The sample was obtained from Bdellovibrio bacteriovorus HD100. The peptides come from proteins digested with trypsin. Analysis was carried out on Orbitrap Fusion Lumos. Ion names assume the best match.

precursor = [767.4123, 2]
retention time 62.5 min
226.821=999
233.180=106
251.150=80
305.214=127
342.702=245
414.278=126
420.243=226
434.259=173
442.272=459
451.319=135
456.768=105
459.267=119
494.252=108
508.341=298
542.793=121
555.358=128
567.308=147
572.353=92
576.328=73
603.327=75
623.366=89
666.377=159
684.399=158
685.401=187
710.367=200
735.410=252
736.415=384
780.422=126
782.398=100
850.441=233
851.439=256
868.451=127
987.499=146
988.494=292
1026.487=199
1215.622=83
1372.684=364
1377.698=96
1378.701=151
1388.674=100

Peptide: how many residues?
Length: 8 residues.

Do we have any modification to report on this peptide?
Reportable modification: yes; a TMTpro tag on the N-terminus and a TMTpro tag on K8.

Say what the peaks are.
  305.21 whole tag
  420.24 b1
  451.32 y1
  508.34 y2
  567.31 b2
  623.37 y3
  666.38 b3
  780.42 b4
  850.44 y5-H2O
  868.45 y5
  1026.49 b6

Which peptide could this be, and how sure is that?
[TMTpro]-DFVNMDGK[TMTpro]
Match probability: 99%
Likely co-fragmented peptide: [TMTpro]-HIEINGDNLHDYLGVQR (3+, m/z 766.40): y4 459.27, b2 555.36, y5 572.35, b3 684.40, y6 735.41, y8 987.50